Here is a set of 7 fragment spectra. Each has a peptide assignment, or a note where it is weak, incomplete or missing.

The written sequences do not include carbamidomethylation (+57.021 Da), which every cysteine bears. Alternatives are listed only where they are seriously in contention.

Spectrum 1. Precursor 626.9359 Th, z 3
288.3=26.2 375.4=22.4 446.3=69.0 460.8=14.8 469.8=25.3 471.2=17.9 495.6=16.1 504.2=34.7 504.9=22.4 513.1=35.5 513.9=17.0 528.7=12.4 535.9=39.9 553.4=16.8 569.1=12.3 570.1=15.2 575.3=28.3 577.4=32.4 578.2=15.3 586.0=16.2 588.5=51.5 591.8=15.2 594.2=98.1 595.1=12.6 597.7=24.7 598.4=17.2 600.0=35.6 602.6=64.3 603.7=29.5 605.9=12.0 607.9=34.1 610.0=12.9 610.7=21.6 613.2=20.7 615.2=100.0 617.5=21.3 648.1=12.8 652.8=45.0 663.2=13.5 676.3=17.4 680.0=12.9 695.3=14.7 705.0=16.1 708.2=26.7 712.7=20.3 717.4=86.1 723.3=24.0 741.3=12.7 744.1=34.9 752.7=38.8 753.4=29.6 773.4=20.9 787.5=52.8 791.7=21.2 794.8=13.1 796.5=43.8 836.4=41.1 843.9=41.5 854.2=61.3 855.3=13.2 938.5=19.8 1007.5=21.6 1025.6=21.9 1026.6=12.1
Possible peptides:
1. RGS[Phospho]GDTSISM[Oxidation]DTEASIR, 0.85
2. RGSGDT[Phospho]SISM[Oxidation]DTEASIR, 0.15
These differ only in where the modification sits.
Annotation for the leading candidate:
288.3=26.2[y(2) or y(5)^2] 375.4=22.4[y(3)] 446.3=69.0[y(4)] 460.8=14.8[unknown] 469.8=25.3[y(8)^2] 471.2=17.9[b(9)^2] 495.6=16.1[unknown] 504.2=34.7[unknown] 504.9=22.4[unknown] 513.1=35.5[y(9)^2] 513.9=17.0[unknown] 528.7=12.4[unknown] 535.9=39.9[unknown] 553.4=16.8[b(11)-98^2] 569.1=12.3[unknown] 570.1=15.2[y(10)^2] 575.3=28.3[y(5)] 577.4=32.4[unknown] 578.2=15.3[unknown] 586.0=16.2[unknown] 588.5=51.5[unknown] 591.8=15.2[unknown] 594.2=98.1[prec-98^3] 595.1=12.6[unknown] 597.7=24.7[unknown] 598.4=17.2[unknown] 600.0=35.6[unknown] 602.6=64.3[b(11)^2] 603.7=29.5[unknown] 605.9=12.0[unknown] 607.9=34.1[unknown] 610.0=12.9[unknown] 610.7=21.6[unknown] 613.2=20.7[y(11)^2] 615.2=100.0[unknown] 617.5=21.3[unknown] 648.1=12.8[unknown] 652.8=45.0[b(12)^2] 663.2=13.5[unknown] 676.3=17.4[y(6)] 680.0=12.9[unknown] 695.3=14.7[unknown] 705.0=16.1[unknown] 708.2=26.7[unknown] 712.7=20.3[unknown] 717.4=86.1[b(13)^2] 723.3=24.0[b(7)-18] 741.3=12.7[b(7)] 744.1=34.9[unknown] 752.7=38.8[b(14)^2] 753.4=29.6[unknown] 773.4=20.9[y(7)-18] 787.5=52.8[b(15)-18^2] 791.7=21.2[unknown] 794.8=13.1[unknown] 796.5=43.8[b(15)^2] 836.4=41.1[unknown] 843.9=41.5[unknown] 854.2=61.3[b(8)] 855.3=13.2[b(8) 13C] 938.5=19.8[y(8)] 1007.5=21.6[unknown] 1025.6=21.9[y(9)] 1026.6=12.1[y(9) 13C]

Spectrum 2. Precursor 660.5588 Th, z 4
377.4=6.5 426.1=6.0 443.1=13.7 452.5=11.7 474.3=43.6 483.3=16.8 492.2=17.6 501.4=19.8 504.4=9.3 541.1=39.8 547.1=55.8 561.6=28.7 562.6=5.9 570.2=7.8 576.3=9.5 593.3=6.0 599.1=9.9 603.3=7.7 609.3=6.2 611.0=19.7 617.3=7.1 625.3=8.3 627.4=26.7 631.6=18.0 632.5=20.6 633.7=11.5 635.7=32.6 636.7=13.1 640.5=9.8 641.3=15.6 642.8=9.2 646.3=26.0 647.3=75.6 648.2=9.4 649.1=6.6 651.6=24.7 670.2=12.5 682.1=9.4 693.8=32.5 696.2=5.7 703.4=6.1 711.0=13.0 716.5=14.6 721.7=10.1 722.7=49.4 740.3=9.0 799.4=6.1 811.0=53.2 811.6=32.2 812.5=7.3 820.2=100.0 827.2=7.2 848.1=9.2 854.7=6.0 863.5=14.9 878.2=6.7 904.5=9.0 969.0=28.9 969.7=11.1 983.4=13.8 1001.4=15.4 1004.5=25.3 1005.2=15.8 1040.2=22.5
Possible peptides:
1. TRS[Phospho]WESSSPVDRPELEAASPTTR, 0.65
2. T[Phospho]RSWESSSPVDRPELEAASPTTR, 0.20
3. TRSWES[Phospho]SSPVDRPELEAASPTTR, 0.10
These differ only in where the modification sits.
Annotation for the leading candidate:
377.4=6.5[y(3)] 426.1=6.0[unknown] 443.1=13.7[unknown] 452.5=11.7[b(8)-98^2] 474.3=43.6[y(4)] 483.3=16.8[unknown] 492.2=17.6[unknown] 501.4=19.8[unknown] 504.4=9.3[unknown] 541.1=39.8[unknown] 547.1=55.8[y(15)^3] 561.6=28.7[y(5)] 562.6=5.9[y(5) 13C] 570.2=7.8[unknown] 576.3=9.5[y(16)^3] 593.3=6.0[b(4)-18] 599.1=9.9[unknown] 603.3=7.7[unknown] 609.3=6.2[unknown] 611.0=19.7[unknown] 617.3=7.1[unknown] 625.3=8.3[unknown] 627.4=26.7[unknown] 631.6=18.0[unknown] 632.5=20.6[y(6)] 633.7=11.5[unknown] 635.7=32.6[unknown] 636.7=13.1[unknown] 640.5=9.8[unknown] 641.3=15.6[unknown] 642.8=9.2[unknown] 646.3=26.0[unknown] 647.3=75.6[unknown] 648.2=9.4[unknown] 649.1=6.6[unknown] 651.6=24.7[unknown] 670.2=12.5[unknown] 682.1=9.4[unknown] 693.8=32.5[b(18)^3] 696.2=5.7[unknown] 703.4=6.1[y(7)] 711.0=13.0[unknown] 716.5=14.6[unknown] 721.7=10.1[unknown] 722.7=49.4[unknown] 740.3=9.0[b(5)] 799.4=6.1[unknown] 811.0=53.2[unknown] 811.6=32.2[unknown] 812.5=7.3[unknown] 820.2=100.0[y(15)^2] 827.2=7.2[b(6)] 848.1=9.2[b(14)^2] 854.7=6.0[unknown] 863.5=14.9[y(16)^2] 878.2=6.7[unknown] 904.5=9.0[b(15)^2] 969.0=28.9[b(16)^2] 969.7=11.1[unknown] 983.4=13.8[b(8)-18] 1001.4=15.4[b(8)] 1004.5=25.3[b(17)^2] 1005.2=15.8[unknown] 1040.2=22.5[b(18)^2]

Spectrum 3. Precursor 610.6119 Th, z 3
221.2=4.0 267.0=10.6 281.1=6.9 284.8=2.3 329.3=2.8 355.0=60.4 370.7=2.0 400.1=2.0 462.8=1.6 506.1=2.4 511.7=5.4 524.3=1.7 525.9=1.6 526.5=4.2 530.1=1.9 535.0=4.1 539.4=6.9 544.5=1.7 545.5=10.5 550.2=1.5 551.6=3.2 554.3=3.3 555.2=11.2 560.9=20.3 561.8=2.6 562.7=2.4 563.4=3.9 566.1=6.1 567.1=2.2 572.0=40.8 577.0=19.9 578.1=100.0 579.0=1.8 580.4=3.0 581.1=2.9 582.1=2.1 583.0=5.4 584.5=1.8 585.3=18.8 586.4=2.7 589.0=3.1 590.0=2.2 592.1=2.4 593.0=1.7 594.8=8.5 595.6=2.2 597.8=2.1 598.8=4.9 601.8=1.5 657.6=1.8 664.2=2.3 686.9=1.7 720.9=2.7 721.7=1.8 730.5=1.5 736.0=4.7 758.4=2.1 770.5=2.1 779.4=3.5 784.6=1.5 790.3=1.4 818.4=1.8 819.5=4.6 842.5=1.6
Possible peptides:
1. SGKSPSPS[Phospho]PTS[Phospho]PGSLRK, 0.45
2. SGKS[Phospho]PSPSPTS[Phospho]PGSLRK, 0.20
3. SGKSPS[Phospho]PSPTS[Phospho]PGSLRK, 0.20
These differ only in where the modification sits.
Annotation for the leading candidate:
221.2=4.0[unknown] 267.0=10.6[unknown] 281.1=6.9[unknown] 284.8=2.3[unknown] 329.3=2.8[unknown] 355.0=60.4[unknown] 370.7=2.0[unknown] 400.1=2.0[unknown] 462.8=1.6[unknown] 506.1=2.4[unknown] 511.7=5.4[y(9)^2] 524.3=1.7[unknown] 525.9=1.6[unknown] 526.5=4.2[unknown] 530.1=1.9[unknown] 535.0=4.1[unknown] 539.4=6.9[unknown] 544.5=1.7[unknown] 545.5=10.5[unknown] 550.2=1.5[unknown] 551.6=3.2[unknown] 554.3=3.3[unknown] 555.2=11.2[unknown] 560.9=20.3[unknown] 561.8=2.6[unknown] 562.7=2.4[unknown] 563.4=3.9[unknown] 566.1=6.1[unknown] 567.1=2.2[unknown] 572.0=40.8[unknown] 577.0=19.9[unknown] 578.1=100.0[prec-98^3] 579.0=1.8[unknown] 580.4=3.0[unknown] 581.1=2.9[unknown] 582.1=2.1[unknown] 583.0=5.4[unknown] 584.5=1.8[unknown] 585.3=18.8[unknown] 586.4=2.7[unknown] 589.0=3.1[unknown] 590.0=2.2[unknown] 592.1=2.4[unknown] 593.0=1.7[unknown] 594.8=8.5[y(11)-98^2] 595.6=2.2[unknown] 597.8=2.1[unknown] 598.8=4.9[unknown] 601.8=1.5[unknown] 657.6=1.8[unknown] 664.2=2.3[b(13)^2] 686.9=1.7[unknown] 720.9=2.7[unknown] 721.7=1.8[unknown] 730.5=1.5[unknown] 736.0=4.7[y(13)^2] 758.4=2.1[unknown] 770.5=2.1[unknown] 779.4=3.5[y(14)^2] 784.6=1.5[unknown] 790.3=1.4[unknown] 818.4=1.8[unknown] 819.5=4.6[unknown] 842.5=1.6[unknown]

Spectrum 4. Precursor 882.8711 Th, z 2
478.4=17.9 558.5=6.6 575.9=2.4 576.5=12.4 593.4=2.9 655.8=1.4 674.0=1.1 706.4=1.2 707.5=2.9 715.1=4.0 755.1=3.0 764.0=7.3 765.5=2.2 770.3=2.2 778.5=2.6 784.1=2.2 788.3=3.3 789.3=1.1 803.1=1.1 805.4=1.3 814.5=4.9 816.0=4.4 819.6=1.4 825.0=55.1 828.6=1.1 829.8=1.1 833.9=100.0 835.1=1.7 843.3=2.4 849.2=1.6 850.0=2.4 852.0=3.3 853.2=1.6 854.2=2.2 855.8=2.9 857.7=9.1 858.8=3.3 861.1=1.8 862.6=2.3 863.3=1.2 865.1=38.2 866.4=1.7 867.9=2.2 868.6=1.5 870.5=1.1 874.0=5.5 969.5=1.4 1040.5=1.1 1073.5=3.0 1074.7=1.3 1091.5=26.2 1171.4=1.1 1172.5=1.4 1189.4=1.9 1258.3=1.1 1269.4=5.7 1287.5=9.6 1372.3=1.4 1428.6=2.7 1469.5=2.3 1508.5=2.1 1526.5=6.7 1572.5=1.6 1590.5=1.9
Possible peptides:
1. HTGPNS[Phospho]PDTANDGFVR, 0.99
Annotation:
478.4=17.9[y(4)] 558.5=6.6[unknown] 575.9=2.4[unknown] 576.5=12.4[b(6)-98 or y(5)-17] 593.4=2.9[y(5)] 655.8=1.4[unknown] 674.0=1.1[unknown] 706.4=1.2[unknown] 707.5=2.9[y(6)] 715.1=4.0[y(14)-98^2] 755.1=3.0[unknown] 764.0=7.3[y(14)^2] 765.5=2.2[y(15)-98^2] 770.3=2.2[unknown] 778.5=2.6[y(7)] 784.1=2.2[unknown] 788.3=3.3[b(8)-98] 789.3=1.1[b(8)-98 13C] 803.1=1.1[unknown] 805.4=1.3[unknown] 814.5=4.9[y(15)^2] 816.0=4.4[unknown] 819.6=1.4[unknown] 825.0=55.1[unknown] 828.6=1.1[unknown] 829.8=1.1[unknown] 833.9=100.0[prec-98^2] 835.1=1.7[unknown] 843.3=2.4[unknown] 849.2=1.6[unknown] 850.0=2.4[unknown] 852.0=3.3[unknown] 853.2=1.6[unknown] 854.2=2.2[unknown] 855.8=2.9[unknown] 857.7=9.1[unknown] 858.8=3.3[unknown] 861.1=1.8[unknown] 862.6=2.3[y(8)-17] 863.3=1.2[unknown] 865.1=38.2[unknown] 866.4=1.7[unknown] 867.9=2.2[unknown] 868.6=1.5[unknown] 870.5=1.1[unknown] 874.0=5.5[prec-18^2] 969.5=1.4[unknown] 1040.5=1.1[unknown] 1073.5=3.0[y(10)-18] 1074.7=1.3[unknown] 1091.5=26.2[y(10)] 1171.4=1.1[unknown] 1172.5=1.4[unknown] 1189.4=1.9[unknown] 1258.3=1.1[unknown] 1269.4=5.7[b(12)-18] 1287.5=9.6[b(12)] 1372.3=1.4[unknown] 1428.6=2.7[y(14)-98] 1469.5=2.3[y(13)] 1508.5=2.1[y(14)-18] 1526.5=6.7[y(14)] 1572.5=1.6[unknown] 1590.5=1.9[unknown]

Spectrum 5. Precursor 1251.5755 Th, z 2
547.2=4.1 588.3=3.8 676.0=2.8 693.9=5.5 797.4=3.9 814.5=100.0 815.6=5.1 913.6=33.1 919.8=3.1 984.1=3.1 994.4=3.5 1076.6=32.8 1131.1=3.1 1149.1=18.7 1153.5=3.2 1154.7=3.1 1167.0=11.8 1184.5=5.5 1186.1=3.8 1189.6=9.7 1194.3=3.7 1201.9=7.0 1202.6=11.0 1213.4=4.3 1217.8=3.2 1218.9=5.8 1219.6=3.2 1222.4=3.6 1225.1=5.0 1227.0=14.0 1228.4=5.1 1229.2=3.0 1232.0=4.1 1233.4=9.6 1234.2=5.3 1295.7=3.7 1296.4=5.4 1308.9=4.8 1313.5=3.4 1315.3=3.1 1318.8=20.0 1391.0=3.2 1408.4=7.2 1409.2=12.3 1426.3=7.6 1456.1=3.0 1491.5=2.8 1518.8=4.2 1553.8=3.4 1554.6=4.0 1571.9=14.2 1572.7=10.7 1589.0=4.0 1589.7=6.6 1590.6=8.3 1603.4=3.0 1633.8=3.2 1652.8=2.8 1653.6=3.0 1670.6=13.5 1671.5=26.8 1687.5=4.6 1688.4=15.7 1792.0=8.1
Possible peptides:
1. QNS[Phospho]ATESADSIEIYVPEAQTRL, 0.70
2. QNSAT[Phospho]ESADSIEIYVPEAQTRL, 0.20
3. QNSATES[Phospho]ADSIEIYVPEAQTRL, 0.05
These differ only in where the modification sits.
Annotation for the leading candidate:
547.2=4.1[unknown] 588.3=3.8[y(5)] 676.0=2.8[unknown] 693.9=5.5[unknown] 797.4=3.9[y(7)-17] 814.5=100.0[y(7)] 815.6=5.1[y(7) 13C] 913.6=33.1[y(8)] 919.8=3.1[unknown] 984.1=3.1[unknown] 994.4=3.5[unknown] 1076.6=32.8[y(9)] 1131.1=3.1[unknown] 1149.1=18.7[unknown] 1153.5=3.2[unknown] 1154.7=3.1[unknown] 1167.0=11.8[unknown] 1184.5=5.5[b(11)] 1186.1=3.8[unknown] 1189.6=9.7[y(10)] 1194.3=3.7[unknown] 1201.9=7.0[unknown] 1202.6=11.0[prec-98^2] 1213.4=4.3[unknown] 1217.8=3.2[unknown] 1218.9=5.8[unknown] 1219.6=3.2[unknown] 1222.4=3.6[unknown] 1225.1=5.0[unknown] 1227.0=14.0[unknown] 1228.4=5.1[unknown] 1229.2=3.0[unknown] 1232.0=4.1[unknown] 1233.4=9.6[unknown] 1234.2=5.3[unknown] 1295.7=3.7[unknown] 1296.4=5.4[unknown] 1308.9=4.8[unknown] 1313.5=3.4[b(12)] 1315.3=3.1[unknown] 1318.8=20.0[y(11)] 1391.0=3.2[unknown] 1408.4=7.2[unknown] 1409.2=12.3[unknown] 1426.3=7.6[unknown] 1456.1=3.0[unknown] 1491.5=2.8[unknown] 1518.8=4.2[y(13)] 1553.8=3.4[unknown] 1554.6=4.0[unknown] 1571.9=14.2[unknown] 1572.7=10.7[unknown] 1589.0=4.0[unknown] 1589.7=6.6[b(14)] 1590.6=8.3[unknown] 1603.4=3.0[unknown] 1633.8=3.2[y(14)] 1652.8=2.8[unknown] 1653.6=3.0[unknown] 1670.6=13.5[b(15)-18] 1671.5=26.8[unknown] 1687.5=4.6[unknown] 1688.4=15.7[unknown] 1792.0=8.1[y(16)]

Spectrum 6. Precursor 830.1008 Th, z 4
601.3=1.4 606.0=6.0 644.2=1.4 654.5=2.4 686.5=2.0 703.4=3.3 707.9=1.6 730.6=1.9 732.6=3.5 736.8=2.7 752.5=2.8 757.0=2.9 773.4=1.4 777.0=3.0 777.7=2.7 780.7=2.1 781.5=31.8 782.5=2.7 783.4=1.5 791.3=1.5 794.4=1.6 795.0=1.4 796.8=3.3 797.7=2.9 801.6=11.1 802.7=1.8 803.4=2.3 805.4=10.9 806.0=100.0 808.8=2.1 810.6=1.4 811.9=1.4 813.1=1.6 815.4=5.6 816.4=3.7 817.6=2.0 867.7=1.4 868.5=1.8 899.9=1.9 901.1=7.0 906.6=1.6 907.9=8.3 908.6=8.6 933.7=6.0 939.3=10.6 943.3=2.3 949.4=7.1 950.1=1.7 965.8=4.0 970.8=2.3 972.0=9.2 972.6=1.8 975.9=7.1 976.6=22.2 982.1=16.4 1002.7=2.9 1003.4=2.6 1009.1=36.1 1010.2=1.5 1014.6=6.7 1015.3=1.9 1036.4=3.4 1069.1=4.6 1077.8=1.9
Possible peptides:
1. LYQDTRGS[Phospho]YGS[Phospho]DPEEEEYRQQLAAHSK, 0.35
2. LYQDTRGSY[Phospho]GS[Phospho]DPEEEEYRQQLAAHSK, 0.10
3. LYQDTRGS[Phospho]Y[Phospho]GSDPEEEEYRQQLAAHSK, 0.10
4. LY[Phospho]QDTRGS[Phospho]YGSDPEEEEYRQQLAAHSK, 0.10
These differ only in where the modification sits.
Annotation for the leading candidate:
601.3=1.4[unknown] 606.0=6.0[unknown] 644.2=1.4[unknown] 654.5=2.4[unknown] 686.5=2.0[unknown] 703.4=3.3[b(12)-98^2] 707.9=1.6[unknown] 730.6=1.9[unknown] 732.6=3.5[unknown] 736.8=2.7[unknown] 752.5=2.8[unknown] 757.0=2.9[unknown] 773.4=1.4[unknown] 777.0=3.0[unknown] 777.7=2.7[unknown] 780.7=2.1[unknown] 781.5=31.8[unknown] 782.5=2.7[unknown] 783.4=1.5[unknown] 791.3=1.5[unknown] 794.4=1.6[unknown] 795.0=1.4[unknown] 796.8=3.3[unknown] 797.7=2.9[unknown] 801.6=11.1[unknown] 802.7=1.8[unknown] 803.4=2.3[unknown] 805.4=10.9[unknown] 806.0=100.0[prec-98^4] 808.8=2.1[unknown] 810.6=1.4[unknown] 811.9=1.4[unknown] 813.1=1.6[unknown] 815.4=5.6[unknown] 816.4=3.7[unknown] 817.6=2.0[unknown] 867.7=1.4[unknown] 868.5=1.8[unknown] 899.9=1.9[unknown] 901.1=7.0[unknown] 906.6=1.6[unknown] 907.9=8.3[y(15)^2] 908.6=8.6[unknown] 933.7=6.0[unknown] 939.3=10.6[y(24)-98^3] 943.3=2.3[unknown] 949.4=7.1[unknown] 950.1=1.7[unknown] 965.8=4.0[unknown] 970.8=2.3[unknown] 972.0=9.2[y(24)^3] 972.6=1.8[unknown] 975.9=7.1[unknown] 976.6=22.2[unknown] 982.1=16.4[y(25)-98^3] 1002.7=2.9[unknown] 1003.4=2.6[unknown] 1009.1=36.1[unknown] 1010.2=1.5[unknown] 1014.6=6.7[unknown] 1015.3=1.9[unknown] 1036.4=3.4[unknown] 1069.1=4.6[unknown] 1077.8=1.9[unknown]

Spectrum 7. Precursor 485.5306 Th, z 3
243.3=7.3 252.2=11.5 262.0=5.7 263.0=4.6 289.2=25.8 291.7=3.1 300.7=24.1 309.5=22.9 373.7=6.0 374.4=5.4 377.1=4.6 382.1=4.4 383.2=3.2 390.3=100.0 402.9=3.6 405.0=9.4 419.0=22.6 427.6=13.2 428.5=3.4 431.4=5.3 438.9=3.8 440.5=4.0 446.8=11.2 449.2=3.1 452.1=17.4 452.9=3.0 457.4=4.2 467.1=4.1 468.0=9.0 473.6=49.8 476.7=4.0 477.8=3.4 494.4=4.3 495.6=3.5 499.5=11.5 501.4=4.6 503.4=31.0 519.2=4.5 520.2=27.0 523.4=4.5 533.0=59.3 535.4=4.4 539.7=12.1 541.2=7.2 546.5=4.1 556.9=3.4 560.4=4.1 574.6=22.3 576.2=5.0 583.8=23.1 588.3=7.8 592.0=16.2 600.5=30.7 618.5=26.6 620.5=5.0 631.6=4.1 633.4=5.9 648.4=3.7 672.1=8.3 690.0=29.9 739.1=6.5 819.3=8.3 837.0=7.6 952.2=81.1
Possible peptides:
1. TCS[Phospho]FGGFDLTNR, 0.85
2. T[Phospho]CSFGGFDLTNR, 0.10
These differ only in where the modification sits.
Annotation for the leading candidate:
243.3=7.3[unknown] 252.2=11.5[y(4)^2] 262.0=5.7[b(2)] 263.0=4.6[unknown] 289.2=25.8[y(2)] 291.7=3.1[unknown] 300.7=24.1[unknown] 309.5=22.9[unknown] 373.7=6.0[unknown] 374.4=5.4[unknown] 377.1=4.6[unknown] 382.1=4.4[unknown] 383.2=3.2[unknown] 390.3=100.0[y(3)] 402.9=3.6[unknown] 405.0=9.4[unknown] 419.0=22.6[b(7)^2] 427.6=13.2[b(8)-98^2] 428.5=3.4[unknown] 431.4=5.3[unknown] 438.9=3.8[unknown] 440.5=4.0[y(8)^2] 446.8=11.2[unknown] 449.2=3.1[unknown] 452.1=17.4[unknown] 452.9=3.0[unknown] 457.4=4.2[unknown] 467.1=4.1[unknown] 468.0=9.0[b(8)-18^2] 473.6=49.8[unknown] 476.7=4.0[unknown] 477.8=3.4[unknown] 494.4=4.3[unknown] 495.6=3.5[unknown] 499.5=11.5[unknown] 501.4=4.6[unknown] 503.4=31.0[y(4)] 519.2=4.5[unknown] 520.2=27.0[unknown] 523.4=4.5[unknown] 533.0=59.3[b(9)^2] 535.4=4.4[unknown] 539.7=12.1[unknown] 541.2=7.2[unknown] 546.5=4.1[unknown] 556.9=3.4[unknown] 560.4=4.1[unknown] 574.6=22.3[unknown] 576.2=5.0[b(4)] 583.8=23.1[b(10)^2] 588.3=7.8[unknown] 592.0=16.2[b(11)-98^2] 600.5=30.7[y(5)-18] 618.5=26.6[y(5)] 620.5=5.0[unknown] 631.6=4.1[unknown] 633.4=5.9[b(5)] 648.4=3.7[unknown] 672.1=8.3[unknown] 690.0=29.9[b(6)] 739.1=6.5[unknown] 819.3=8.3[b(7)-18] 837.0=7.6[unknown] 952.2=81.1[b(8)]

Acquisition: The specimen is from Mus musculus. Proteins extracted from secondary neurospheres, digested, phosphopeptides enriched by HAMMOC (hydroxy acid-modified metal oxide chromatography), label-free nanoLC-MS/MS on LTQ Orbitrap, Mascot search, phosphopeptide peak areas clustered. Cleaved with trypsin. Measured on LTQ Orbitrap. The fragment scans are low resolution (about ±0.5 m/z).